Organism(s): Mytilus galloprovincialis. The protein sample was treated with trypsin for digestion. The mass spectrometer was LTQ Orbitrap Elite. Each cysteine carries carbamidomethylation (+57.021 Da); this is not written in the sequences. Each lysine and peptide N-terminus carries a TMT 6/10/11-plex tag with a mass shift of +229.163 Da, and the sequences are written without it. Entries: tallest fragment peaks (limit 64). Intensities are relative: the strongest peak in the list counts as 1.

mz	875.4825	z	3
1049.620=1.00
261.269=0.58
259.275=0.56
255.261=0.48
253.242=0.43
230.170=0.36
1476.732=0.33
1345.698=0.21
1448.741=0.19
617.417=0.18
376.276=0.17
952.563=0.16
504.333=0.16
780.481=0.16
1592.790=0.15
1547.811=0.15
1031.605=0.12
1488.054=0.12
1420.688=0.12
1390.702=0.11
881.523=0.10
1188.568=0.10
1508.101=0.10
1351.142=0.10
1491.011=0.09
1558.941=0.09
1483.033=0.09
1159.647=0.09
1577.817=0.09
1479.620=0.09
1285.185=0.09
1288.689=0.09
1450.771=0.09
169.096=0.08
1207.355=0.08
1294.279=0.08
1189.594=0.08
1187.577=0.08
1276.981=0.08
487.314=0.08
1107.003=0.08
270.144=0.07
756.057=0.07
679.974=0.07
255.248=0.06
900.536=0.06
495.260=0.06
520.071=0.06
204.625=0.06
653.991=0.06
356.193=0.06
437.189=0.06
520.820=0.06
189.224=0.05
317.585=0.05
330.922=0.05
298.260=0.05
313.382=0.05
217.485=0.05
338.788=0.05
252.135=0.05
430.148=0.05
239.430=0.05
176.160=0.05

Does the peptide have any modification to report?
No, nothing to report.

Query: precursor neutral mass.
Neutral mass: 2623.426 Da; formula: (m/z − 1.00728) × 3.

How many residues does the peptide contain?
18 amino acid residues.

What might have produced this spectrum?
GKNESGQEGMVPATYLQK (confidence 99%)

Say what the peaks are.
230.170,cleaved tag
252.135,PAT-H2O internal
270.144,PAT internal
376.276,y1
504.333,y2
617.417,y3
780.481,y4
881.523,y5
952.563,y6
1049.620,y7
1159.647,b7
1288.689,b8
1345.698,b9
1476.732,b10

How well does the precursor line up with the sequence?
By calculation the m/z is 875.4822, which means an error of +0.3 ppm.

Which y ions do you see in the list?
y1, y2, y3, y4, y5, y6 and y7.

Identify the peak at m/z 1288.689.
Ion b8 is the peak at m/z 1288.689: the first 8 residues (GKNESGQE), charge 1+.